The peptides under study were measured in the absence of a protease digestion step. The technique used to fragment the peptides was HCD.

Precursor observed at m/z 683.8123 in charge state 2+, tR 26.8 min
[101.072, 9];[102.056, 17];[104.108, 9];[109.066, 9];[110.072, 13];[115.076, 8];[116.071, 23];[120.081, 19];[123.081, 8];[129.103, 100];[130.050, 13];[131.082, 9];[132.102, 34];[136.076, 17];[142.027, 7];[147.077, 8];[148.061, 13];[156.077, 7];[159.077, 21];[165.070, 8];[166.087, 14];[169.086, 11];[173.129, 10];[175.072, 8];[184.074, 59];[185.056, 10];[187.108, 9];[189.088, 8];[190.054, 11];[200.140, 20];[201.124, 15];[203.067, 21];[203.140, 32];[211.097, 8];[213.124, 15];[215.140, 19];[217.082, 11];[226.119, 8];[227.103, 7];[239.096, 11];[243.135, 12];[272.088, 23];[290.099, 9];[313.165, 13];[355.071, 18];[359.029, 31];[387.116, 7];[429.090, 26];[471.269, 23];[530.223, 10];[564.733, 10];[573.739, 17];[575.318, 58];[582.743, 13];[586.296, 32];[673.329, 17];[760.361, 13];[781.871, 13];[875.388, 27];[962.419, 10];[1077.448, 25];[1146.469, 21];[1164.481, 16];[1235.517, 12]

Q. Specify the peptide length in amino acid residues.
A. 13 residues long.

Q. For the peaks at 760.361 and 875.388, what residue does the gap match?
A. The difference is 115.027, which corresponds to aspartate (D), residue mass 115.027.

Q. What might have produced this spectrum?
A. RNSLDSSDSDSAL (0.99)

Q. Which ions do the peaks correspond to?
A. 132.102 (y1) | 203.140 (y2) | 272.088 (internal-DSS-H2O) | 290.099 (internal-DSS) | 471.269 (b4) | 530.223 (b10-H2O^2+) | 573.739 (b11-H2O^2+) | 582.743 (b11^2+) | 586.296 (b5) | 673.329 (b6) | 760.361 (b7) | 875.388 (b8) | 962.419 (b9) | 1077.448 (b10) | 1146.469 (b11-H2O) | 1164.481 (b11) | 1235.517 (b12)

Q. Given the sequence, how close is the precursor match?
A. The theoretical m/z is 683.8077, which gives an error of +6.7 ppm.

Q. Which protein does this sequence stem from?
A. Uncharacterized protein C11orf96 homolog (Ag2, Q3UPL5), residues 234 to 246; the same sequence is also encoded elsewhere (other genes: 1).

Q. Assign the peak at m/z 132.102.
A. Identity of m/z 132.102: y1 - the last residue (L), charge 1+.

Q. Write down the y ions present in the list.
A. y1 and y2.